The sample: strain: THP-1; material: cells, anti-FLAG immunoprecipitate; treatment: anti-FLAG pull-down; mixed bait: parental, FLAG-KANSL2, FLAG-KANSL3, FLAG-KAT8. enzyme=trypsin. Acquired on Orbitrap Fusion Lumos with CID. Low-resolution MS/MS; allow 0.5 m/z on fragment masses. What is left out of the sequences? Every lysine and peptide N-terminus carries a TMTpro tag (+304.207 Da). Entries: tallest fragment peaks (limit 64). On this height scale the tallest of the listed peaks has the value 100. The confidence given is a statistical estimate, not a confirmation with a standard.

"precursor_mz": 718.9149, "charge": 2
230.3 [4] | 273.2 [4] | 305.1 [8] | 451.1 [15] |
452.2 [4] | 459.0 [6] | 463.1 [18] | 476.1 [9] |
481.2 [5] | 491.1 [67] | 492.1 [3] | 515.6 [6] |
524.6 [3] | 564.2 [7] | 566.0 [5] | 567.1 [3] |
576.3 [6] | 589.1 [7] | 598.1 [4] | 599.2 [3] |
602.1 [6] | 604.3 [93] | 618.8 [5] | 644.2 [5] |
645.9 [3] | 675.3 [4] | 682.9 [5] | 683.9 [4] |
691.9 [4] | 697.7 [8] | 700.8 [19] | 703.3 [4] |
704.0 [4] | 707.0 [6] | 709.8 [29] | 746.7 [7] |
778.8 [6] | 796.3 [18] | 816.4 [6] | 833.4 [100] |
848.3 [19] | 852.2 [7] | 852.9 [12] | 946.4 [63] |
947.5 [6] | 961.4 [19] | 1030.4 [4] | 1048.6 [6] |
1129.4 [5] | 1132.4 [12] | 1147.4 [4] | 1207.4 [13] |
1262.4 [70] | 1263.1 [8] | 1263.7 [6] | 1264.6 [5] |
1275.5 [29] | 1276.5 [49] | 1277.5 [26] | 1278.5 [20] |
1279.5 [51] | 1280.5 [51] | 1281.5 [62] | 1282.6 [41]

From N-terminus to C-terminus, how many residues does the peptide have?
Its length is 9 residues.

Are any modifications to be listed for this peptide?
No, none to report.

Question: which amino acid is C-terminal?
Arginine, written R.

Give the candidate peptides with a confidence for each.
WLPFLSVDR
How sure: high

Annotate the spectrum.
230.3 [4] [unassigned] | 273.2 [4] [unassigned] | 305.1 [8] [unassigned] | 451.1 [15] [unassigned] |
452.2 [4] [unassigned] | 459.0 [6] [y4-NH3] | 463.1 [18] [a1] | 476.1 [9] [y4] |
481.2 [5] [unassigned] | 491.1 [67] [b1] | 492.1 [3] [b1 isotope] | 515.6 [6] [unassigned] |
524.6 [3] [unassigned] | 564.2 [7] [unassigned] | 566.0 [5] [unassigned] | 567.1 [3] [unassigned] |
576.3 [6] [a2] | 589.1 [7] [y5] | 598.1 [4] [unassigned] | 599.2 [3] [unassigned] |
602.1 [6] [unassigned] | 604.3 [93] [b2] | 618.8 [5] [unassigned] | 644.2 [5] [unassigned] |
645.9 [3] [unassigned] | 675.3 [4] [unassigned] | 682.9 [5] [unassigned] | 683.9 [4] [unassigned] |
691.9 [4] [unassigned] | 697.7 [8] [unassigned] | 700.8 [19] [unassigned] | 703.3 [4] [unassigned] |
704.0 [4] [unassigned] | 707.0 [6] [unassigned] | 709.8 [29] [precursor-H2O++] | 746.7 [7] [unassigned] |
778.8 [6] [unassigned] | 796.3 [18] [unassigned] | 816.4 [6] [unassigned] | 833.4 [100] [y7] |
848.3 [19] [b4] | 852.2 [7] [unassigned] | 852.9 [12] [unassigned] | 946.4 [63] [y8] |
947.5 [6] [y8 isotope] | 961.4 [19] [b5] | 1030.4 [4] [b6-H2O] | 1048.6 [6] [b6] |
1129.4 [5] [unassigned] | 1132.4 [12] [unassigned] | 1147.4 [4] [b7] | 1207.4 [13] [unassigned] |
1262.4 [70] [b8] | 1263.1 [8] [unassigned] | 1263.7 [6] [unassigned] | 1264.6 [5] [unassigned] |
1275.5 [29] [unassigned] | 1276.5 [49] [unassigned] | 1277.5 [26] [unassigned] | 1278.5 [20] [unassigned] |
1279.5 [51] [unassigned] | 1280.5 [51] [unassigned] | 1281.5 [62] [unassigned] | 1282.6 [41] [unassigned]

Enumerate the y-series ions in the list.
y4, y5, y7 and y8.

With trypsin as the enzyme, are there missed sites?
No site was missed.

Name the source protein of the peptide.
C-C chemokine receptor type 1 (CCR1, P32246), residues 327 to 335.

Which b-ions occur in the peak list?
b1, b2, b4, b5, b6, b7 and b8.